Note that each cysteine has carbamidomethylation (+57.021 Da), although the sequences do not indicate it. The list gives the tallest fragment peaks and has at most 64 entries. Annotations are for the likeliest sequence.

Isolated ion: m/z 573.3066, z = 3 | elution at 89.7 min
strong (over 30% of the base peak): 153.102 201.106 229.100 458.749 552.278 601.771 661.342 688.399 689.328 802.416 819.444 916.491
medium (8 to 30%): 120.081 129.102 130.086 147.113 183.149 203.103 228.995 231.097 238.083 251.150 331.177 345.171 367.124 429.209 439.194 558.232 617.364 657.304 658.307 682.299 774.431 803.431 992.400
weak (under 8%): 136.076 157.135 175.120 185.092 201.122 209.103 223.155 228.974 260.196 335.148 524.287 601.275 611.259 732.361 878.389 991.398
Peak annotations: {"147.11": "y1", "260.20": "y2", "617.36": "y6", "688.40": "y7", "819.44": "y8", "916.49": "y9", "458.75": "y9++", "231.10": "b2", "439.19": "b4", "552.28": "b5", "689.33": "b6", "345.17": "b6++", "802.42": "b7", "129.10": "y1-H2O", "130.09": "y1-NH3", "203.10": "a2", "661.34": "a6", "201.11": "PM-CO internal", "209.10": "AH internal", "223.16": "HL-CO internal", "229.10": "PM internal", "251.15": "HL internal", "558.23": "PMASGN internal"}
Plausible peptides:
* TEAHLHIPMASGNVIK (prob. 99%)
Mods: none
Theoretical neutral mass: 1716.8981 Da
Precursor error: -0.1 ppm
Explained intensity: 71%
Bonds covered: 10 of 15
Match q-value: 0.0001
Order not fixed by the main ion series: T1-E2, A3-H4, S11-V14

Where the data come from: The sample under study is from Caenorhabditis elegans. Sample details: material: whole animals, neuronal proteins labelled by TurboID; genotype: pkc-1(nj3) loss of function; pan-neuronal TurboID; time: young adult; extract: streptavidin-enriched proteins, total peptides. Protein digestion was performed with trypsin. For these measurements the instrument was Q Exactive HF and fragmentation was done by HCD.